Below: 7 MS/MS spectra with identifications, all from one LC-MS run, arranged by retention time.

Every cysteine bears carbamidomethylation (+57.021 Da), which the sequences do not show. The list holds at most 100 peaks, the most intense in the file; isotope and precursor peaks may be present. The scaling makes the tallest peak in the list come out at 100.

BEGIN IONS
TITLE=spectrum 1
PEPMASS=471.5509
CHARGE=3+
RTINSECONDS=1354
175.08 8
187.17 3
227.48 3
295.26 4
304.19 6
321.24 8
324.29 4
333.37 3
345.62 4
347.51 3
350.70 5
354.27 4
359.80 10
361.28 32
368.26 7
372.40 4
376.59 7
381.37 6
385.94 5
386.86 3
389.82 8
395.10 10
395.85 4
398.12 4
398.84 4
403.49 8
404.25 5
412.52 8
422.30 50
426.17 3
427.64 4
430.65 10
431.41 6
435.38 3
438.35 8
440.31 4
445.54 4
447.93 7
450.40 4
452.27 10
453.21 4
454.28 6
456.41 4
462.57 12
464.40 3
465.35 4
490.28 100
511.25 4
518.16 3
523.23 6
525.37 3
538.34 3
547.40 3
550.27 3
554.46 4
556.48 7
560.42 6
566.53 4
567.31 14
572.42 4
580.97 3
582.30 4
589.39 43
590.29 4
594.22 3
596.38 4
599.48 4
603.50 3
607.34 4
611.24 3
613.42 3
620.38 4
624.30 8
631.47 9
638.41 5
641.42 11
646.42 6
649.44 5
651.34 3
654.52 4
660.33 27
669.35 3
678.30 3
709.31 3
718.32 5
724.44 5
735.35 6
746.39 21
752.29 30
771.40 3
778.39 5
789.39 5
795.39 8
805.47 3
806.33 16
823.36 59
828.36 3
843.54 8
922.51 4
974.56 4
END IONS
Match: NWHEGQAVEGER at M+1
Posterior probability: 99%
Runners-up: -
Peak identities: 175.08 y1 | 304.19 y2 | 361.28 y3 | 395.10 y7 2+ | 403.49 b7-H2O 2+ | 438.35 b3 | 490.28 y4 | 550.27 b4-NH3 | 567.31 b4 | 589.39 y5 | 590.29 y5 isotope | 624.30 b5 | 660.33 y6 | 752.29 b6 | 806.33 b7-NH3 | 823.36 b7 | 922.51 b8 | 974.56 y9

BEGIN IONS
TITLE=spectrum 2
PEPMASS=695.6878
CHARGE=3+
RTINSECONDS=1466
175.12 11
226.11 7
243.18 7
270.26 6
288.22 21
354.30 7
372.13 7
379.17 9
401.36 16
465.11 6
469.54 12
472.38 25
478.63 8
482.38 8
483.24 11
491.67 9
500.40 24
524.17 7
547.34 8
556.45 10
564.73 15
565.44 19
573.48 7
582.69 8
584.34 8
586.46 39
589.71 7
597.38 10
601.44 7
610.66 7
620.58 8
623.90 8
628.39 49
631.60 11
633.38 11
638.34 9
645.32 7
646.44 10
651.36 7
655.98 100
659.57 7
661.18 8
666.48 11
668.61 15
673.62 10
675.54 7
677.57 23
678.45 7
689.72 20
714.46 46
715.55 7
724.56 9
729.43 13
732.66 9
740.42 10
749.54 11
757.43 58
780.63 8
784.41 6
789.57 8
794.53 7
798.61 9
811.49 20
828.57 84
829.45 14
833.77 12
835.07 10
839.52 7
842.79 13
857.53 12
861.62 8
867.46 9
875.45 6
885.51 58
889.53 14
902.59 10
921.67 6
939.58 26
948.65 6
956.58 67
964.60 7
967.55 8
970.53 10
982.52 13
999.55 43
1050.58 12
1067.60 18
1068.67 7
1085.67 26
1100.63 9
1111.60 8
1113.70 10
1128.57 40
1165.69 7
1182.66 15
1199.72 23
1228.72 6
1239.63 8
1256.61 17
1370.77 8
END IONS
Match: LRETQEQNEQNQNAILR at M+1
Posterior probability: 99%
Runners-up: -
Peak identities: 175.12 y1 | 288.22 y2 | 379.17 b6 2+ | 401.36 y3 | 472.38 y4 | 482.38 b4-H2O | 500.40 b4 or b8 2+ | 564.73 b9 2+ | 586.46 y5 | 628.39 b5 | 689.72 precursor-H2O 3+ | 714.46 y6 | 715.55 y6 isotope | 740.42 b6-NH3 | 757.43 b6 | 811.49 y7-NH3 | 828.57 y7 | 829.45 y7 isotope | 857.53 a7 | 867.46 b7-H2O | 885.51 b7 | 939.58 y8-NH3 | 956.58 y8 | 999.55 b8 | 1067.60 y9-H2O | 1068.67 y9-H2O isotope | 1085.67 y9 | 1111.60 b9-NH3 | 1128.57 b9 | 1182.66 y10-NH3 | 1199.72 y10 | 1256.61 b10 | 1370.77 b11

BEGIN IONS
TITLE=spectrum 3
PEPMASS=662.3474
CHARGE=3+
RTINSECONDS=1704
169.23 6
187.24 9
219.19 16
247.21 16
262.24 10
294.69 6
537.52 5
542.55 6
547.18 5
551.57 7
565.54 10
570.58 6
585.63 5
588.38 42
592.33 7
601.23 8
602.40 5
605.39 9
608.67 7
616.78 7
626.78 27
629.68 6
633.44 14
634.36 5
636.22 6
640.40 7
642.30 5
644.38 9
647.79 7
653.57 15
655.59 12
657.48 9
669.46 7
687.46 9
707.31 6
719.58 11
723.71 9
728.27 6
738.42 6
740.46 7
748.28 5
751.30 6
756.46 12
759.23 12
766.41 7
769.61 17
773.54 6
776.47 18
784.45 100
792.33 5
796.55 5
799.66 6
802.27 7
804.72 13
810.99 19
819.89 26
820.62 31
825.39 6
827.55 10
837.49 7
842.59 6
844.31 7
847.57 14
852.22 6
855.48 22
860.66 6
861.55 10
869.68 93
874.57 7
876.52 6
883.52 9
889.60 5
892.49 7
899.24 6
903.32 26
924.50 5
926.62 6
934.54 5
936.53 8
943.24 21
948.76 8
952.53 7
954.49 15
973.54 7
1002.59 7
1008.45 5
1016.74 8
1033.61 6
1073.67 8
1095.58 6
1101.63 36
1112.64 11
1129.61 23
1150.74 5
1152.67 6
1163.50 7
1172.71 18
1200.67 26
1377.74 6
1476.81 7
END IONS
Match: VFVTGRPDTQVPVPNDSR at M+1
Posterior probability: 99%
Runners-up: -
Peak identities: 219.19 a2 | 247.21 b2 | 262.24 y2 | 294.69 y5 2+ | 551.57 b10 2+ | 588.38 y5 | 605.39 y11-H2O 2+ | 669.46 y6-H2O | 687.46 y6 | 740.46 b7-NH3 | 766.41 y7-H2O | 769.61 y14 2+ | 784.45 y7 | 804.72 b15 2+ | 810.99 y15-H2O 2+ | 819.89 y15 2+ | 855.48 b8-NH3 | 869.68 y16 2+ | 883.52 y8 | 943.24 y17 2+ | 973.54 b9 | 1095.58 y10-NH3 | 1101.63 b10 | 1112.64 y10 | 1200.67 b11 | 1476.81 b14-NH3

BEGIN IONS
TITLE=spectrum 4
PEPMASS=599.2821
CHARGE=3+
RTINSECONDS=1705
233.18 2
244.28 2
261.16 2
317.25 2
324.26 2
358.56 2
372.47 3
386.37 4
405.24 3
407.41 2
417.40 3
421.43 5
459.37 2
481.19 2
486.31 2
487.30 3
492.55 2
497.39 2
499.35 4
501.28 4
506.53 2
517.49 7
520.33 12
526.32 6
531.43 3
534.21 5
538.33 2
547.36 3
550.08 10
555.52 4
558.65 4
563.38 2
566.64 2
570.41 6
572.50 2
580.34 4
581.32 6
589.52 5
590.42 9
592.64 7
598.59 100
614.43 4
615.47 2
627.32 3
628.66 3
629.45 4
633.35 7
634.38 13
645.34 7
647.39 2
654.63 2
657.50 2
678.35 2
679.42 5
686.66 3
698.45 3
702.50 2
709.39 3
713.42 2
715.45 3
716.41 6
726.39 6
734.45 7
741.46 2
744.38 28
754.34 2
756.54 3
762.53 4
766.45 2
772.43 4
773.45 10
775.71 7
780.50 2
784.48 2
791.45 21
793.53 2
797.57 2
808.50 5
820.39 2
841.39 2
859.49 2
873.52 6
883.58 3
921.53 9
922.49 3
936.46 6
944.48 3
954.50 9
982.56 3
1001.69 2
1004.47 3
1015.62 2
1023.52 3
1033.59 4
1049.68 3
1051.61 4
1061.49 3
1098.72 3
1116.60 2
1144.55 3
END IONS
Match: DAYHTGVPYGTIDTER at M+1
Posterior probability: 99%
Runners-up: -
Peak identities: 244.28 b4 2+ | 317.25 y5 2+ | 405.24 y3 | 421.43 b8 2+ | 487.30 b4 | 520.33 y4 | 526.32 y9 2+ | 531.43 b10 2+ | 627.32 b6-H2O | 633.35 y5 | 645.34 b6 | 726.39 b7-H2O | 734.45 y6 | 744.38 b7 | 773.45 y7-H2O | 791.45 y7 | 841.39 b8 | 954.50 y8 | 1004.47 b9 | 1051.61 y9 | 1061.49 b10 | 1144.55 b11-H2O

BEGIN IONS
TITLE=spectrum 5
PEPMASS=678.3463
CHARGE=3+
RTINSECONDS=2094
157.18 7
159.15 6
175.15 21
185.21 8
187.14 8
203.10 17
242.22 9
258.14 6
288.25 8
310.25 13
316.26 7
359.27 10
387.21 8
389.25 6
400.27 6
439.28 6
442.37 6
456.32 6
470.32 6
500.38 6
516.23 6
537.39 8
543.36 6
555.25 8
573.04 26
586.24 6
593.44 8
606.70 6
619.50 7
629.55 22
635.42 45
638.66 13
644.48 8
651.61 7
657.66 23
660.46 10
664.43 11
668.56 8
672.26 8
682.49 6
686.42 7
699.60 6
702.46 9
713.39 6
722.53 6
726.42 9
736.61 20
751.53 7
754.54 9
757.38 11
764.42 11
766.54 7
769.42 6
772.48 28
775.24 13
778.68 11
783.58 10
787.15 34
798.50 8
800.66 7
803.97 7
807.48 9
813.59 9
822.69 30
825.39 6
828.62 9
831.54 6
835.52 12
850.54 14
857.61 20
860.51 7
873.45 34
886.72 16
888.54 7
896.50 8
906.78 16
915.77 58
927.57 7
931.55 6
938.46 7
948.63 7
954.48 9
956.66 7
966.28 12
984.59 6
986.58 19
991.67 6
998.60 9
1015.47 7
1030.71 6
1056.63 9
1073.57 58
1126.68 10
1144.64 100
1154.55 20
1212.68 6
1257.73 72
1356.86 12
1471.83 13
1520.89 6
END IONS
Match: TTGEATDVIASLTHPVEYK at M+1
Posterior probability: 99%
Runners-up: -
Peak identities: 175.15 a2 | 185.21 b2-H2O | 203.10 b2 | 242.22 b3-H2O | 310.25 y2 | 389.25 b4 | 439.28 y3 | 537.39 y9 2+ | 573.04 y10 2+ | 629.55 y11 2+ | 635.42 y5 | 644.48 y18 3+ | 699.60 b14 2+ | 736.61 y13 2+ | 757.38 b8-H2O | 772.48 y6 | 787.15 y14 2+ | 813.59 y15-H2O 2+ | 822.69 y15 2+ | 873.45 y7 | 888.54 b9 | 915.77 y17 2+ | 966.28 y18 2+ | 986.58 y8 | 1073.57 y9 | 1126.68 y10-H2O | 1144.64 y10 | 1257.73 y11 | 1356.86 y12 | 1471.83 y13

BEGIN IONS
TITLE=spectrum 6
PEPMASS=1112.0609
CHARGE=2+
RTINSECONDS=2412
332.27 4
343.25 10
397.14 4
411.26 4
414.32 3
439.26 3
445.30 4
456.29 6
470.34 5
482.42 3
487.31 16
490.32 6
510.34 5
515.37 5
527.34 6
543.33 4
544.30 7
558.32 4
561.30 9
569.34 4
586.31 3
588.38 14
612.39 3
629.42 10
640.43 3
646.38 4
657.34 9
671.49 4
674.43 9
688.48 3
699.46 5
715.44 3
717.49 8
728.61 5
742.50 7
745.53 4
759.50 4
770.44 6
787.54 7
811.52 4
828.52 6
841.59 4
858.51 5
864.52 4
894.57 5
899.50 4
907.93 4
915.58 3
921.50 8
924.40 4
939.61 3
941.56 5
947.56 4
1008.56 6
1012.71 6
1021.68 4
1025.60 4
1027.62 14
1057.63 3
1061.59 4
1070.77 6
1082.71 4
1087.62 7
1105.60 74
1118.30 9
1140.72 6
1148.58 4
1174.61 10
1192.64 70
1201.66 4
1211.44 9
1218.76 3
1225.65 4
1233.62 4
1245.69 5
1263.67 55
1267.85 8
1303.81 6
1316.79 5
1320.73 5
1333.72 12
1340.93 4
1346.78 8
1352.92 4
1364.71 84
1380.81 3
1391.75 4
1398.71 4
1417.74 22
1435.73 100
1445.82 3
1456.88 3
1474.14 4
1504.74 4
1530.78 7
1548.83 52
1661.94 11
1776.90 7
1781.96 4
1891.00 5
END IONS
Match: AFLNDLLATASPSGFETPSQR at M+1
Posterior probability: 99%
Runners-up: -
Peak identities: 332.27 b3 | 470.34 y4-NH3 | 487.31 y4 | 543.33 b5-H2O | 544.30 b5-NH3 | 561.30 b5 | 588.38 y5 | 646.38 a6 | 657.34 b6-NH3 | 674.43 b6 | 699.46 y6-H2O | 717.49 y6 | 759.50 a7 | 770.44 b7-NH3 | 787.54 b7 | 841.59 b8-NH3 | 858.51 b8 | 864.52 y7 | 921.50 y8 | 941.56 b9-H2O | 1008.56 y9 | 1012.71 b10-H2O | 1087.62 y10-H2O | 1105.60 y10 | 1174.61 y11-H2O | 1192.64 y11 | 1245.69 y12-H2O | 1263.67 y12 | 1346.78 y13-H2O | 1364.71 y13 | 1417.74 y14-H2O | 1435.73 y14 | 1530.78 y15-H2O | 1548.83 y15 | 1661.94 y16 | 1776.90 y17 | 1891.00 y18

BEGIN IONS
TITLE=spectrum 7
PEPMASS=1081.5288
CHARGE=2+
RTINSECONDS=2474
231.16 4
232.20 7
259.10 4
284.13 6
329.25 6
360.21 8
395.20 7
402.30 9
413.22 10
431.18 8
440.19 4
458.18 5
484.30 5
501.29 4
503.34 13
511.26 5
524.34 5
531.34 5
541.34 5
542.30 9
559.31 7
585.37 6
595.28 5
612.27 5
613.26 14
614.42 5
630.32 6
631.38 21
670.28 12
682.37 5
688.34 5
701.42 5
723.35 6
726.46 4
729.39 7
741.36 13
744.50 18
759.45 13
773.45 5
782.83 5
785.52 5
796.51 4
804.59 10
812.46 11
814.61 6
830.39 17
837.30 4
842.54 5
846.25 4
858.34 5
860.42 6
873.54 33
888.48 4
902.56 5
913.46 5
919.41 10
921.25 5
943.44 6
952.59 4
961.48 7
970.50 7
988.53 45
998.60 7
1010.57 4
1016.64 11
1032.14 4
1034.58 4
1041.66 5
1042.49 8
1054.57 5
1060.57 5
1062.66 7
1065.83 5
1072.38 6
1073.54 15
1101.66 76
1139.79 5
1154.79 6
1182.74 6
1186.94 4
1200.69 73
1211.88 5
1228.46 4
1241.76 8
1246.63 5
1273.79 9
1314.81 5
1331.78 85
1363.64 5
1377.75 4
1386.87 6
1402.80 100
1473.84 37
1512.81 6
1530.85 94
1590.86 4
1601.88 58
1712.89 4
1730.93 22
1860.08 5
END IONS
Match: EATEEAGAAMVLDEIQTGLGR at M+1
Posterior probability: 99%
Runners-up: -
Peak identities: 232.20 y2 | 284.13 b3-H2O | 402.30 y4 | 413.22 b4-H2O | 431.18 b4 | 503.34 y5 | 542.30 b5-H2O | 613.26 b6-H2O | 631.38 y6 or b6 | 670.28 b7-H2O | 688.34 b7 | 726.46 y7-H2O | 741.36 b8-H2O | 744.50 y7 | 759.45 b8 | 812.46 b9-H2O | 830.39 b9 | 873.54 y8 | 943.44 b10-H2O | 961.48 b10 | 970.50 y9-H2O | 988.53 y9 | 1016.64 y20 2+ | 1042.49 b11-H2O | 1060.57 b11 | 1101.66 y10 | 1182.74 y11-H2O | 1200.69 y11 | 1314.81 y12-NH3 | 1331.78 y12 | 1402.80 y13 | 1473.84 y14 | 1530.85 y15 | 1601.88 y16 | 1712.89 y17-H2O | 1730.93 y17 | 1860.08 y18

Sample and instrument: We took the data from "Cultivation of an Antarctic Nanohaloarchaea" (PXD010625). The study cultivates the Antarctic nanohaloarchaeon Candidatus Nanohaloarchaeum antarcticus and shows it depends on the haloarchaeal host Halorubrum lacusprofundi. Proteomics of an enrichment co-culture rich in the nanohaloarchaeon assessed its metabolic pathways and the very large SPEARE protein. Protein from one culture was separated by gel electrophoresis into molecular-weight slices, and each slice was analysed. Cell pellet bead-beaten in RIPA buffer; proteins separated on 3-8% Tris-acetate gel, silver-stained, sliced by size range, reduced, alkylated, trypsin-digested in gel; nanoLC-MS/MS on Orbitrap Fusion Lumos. Experimental condition: run type: fraction series; organism: Candidatus Nanohaloarchaeum antarcticus with Halorubrum lacusprofundi (enrichment co-culture); material: cells (whole cell protein extract); extract: SDS-PAGE gel slice, in-gel trypsin digest; fraction: gel slice 52-95 kDa. Proteins were digested with trypsin. Which instrument? Orbitrap Fusion Lumos. Low-resolution MS/MS; allow 0.5 m/z on fragment masses.